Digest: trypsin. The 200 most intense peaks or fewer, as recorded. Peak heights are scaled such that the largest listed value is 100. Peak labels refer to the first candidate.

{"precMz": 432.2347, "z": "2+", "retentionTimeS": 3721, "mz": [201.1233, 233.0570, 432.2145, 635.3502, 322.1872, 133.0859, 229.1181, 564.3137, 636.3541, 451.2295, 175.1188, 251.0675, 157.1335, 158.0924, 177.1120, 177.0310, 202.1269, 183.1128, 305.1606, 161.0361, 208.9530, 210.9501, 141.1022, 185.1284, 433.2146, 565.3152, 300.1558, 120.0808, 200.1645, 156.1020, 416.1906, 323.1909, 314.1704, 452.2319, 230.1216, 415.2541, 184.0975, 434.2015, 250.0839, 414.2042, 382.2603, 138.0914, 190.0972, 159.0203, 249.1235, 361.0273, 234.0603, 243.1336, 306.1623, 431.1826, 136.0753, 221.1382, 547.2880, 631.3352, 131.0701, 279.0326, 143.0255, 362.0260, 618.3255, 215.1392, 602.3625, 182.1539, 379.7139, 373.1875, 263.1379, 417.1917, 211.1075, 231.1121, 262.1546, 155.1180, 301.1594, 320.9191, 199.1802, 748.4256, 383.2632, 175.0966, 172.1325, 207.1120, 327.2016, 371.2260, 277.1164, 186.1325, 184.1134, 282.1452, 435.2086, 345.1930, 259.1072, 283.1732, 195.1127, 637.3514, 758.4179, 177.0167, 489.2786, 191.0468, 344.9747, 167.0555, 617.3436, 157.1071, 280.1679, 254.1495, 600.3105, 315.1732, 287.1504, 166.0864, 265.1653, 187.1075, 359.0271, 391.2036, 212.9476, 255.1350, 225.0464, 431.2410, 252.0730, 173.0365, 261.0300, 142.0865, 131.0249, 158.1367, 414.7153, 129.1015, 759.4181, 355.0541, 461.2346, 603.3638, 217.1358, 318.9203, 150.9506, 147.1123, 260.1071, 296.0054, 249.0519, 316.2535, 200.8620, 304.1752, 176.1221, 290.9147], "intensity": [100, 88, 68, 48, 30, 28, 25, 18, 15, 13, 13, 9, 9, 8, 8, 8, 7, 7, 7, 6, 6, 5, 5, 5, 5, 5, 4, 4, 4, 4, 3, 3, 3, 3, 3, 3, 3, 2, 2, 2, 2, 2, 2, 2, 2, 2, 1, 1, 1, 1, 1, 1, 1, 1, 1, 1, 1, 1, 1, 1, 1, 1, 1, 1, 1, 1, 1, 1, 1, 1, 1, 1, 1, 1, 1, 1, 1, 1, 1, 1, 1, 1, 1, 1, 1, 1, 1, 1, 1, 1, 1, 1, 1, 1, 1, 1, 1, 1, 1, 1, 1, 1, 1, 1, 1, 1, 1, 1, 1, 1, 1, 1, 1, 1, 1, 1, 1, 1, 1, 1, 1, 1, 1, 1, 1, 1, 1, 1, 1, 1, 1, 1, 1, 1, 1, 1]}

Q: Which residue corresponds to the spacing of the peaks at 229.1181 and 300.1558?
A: The interval measures 71.0377 and matches alanine (A), residue mass 71.0371.

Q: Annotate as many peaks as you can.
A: 175.12 [y1 +R]; 322.19 [y2 +F]; 451.23 [y3 +E]; 564.31 [y4 +I]; 635.35 [y5 +A]; 229.12 [b2 +DL]; 300.16 [b3 +A]; 157.11 [y1-H2O]; 158.09 [y1-NH3]; 304.18 [y2-H2O]; 305.16 [y2-NH3]; 434.20 [y3-NH3]; 547.29 [y4-NH3]; 617.34 [y5-H2O]; 618.33 [y5-NH3]; 211.11 [b2-H2O]; 282.15 [b3-H2O]; 201.12 [a2]; 157.13 [int LA-CO]; 185.13 [int LA]; 215.14 [int IE-CO]; 243.13 [int IE]; 249.12 [int EF-CO]; 259.11 [int EF-H2O]; 277.12 [int EF]; 314.17 [int AIE]; 120.08 [imm(F)]; 158.14 [int LA-CO isotope]; 176.12 [y1 isotope]; 186.13 [int LA isotope]; 202.13 [a2 isotope]; 230.12 [b2 isotope]; 301.16 [b3 isotope]; 306.16 [y2-NH3 isotope]; 315.17 [int AIE isotope]; 323.19 [y2 isotope]; 435.21 [y3-NH3 isotope]; 452.23 [y3 isotope]; 565.32 [y4 isotope]; 636.35 [y5 isotope]; 637.35 [y5 2nd isotope]

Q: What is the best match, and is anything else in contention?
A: {"DLAIEFR": "99%"}

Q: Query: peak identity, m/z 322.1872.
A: Ion: y2. m/z: 322.1872. Corresponds to the last 2 residues (FR), charge 1+.

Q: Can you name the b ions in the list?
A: b2 and b3.

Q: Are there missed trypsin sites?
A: There are none.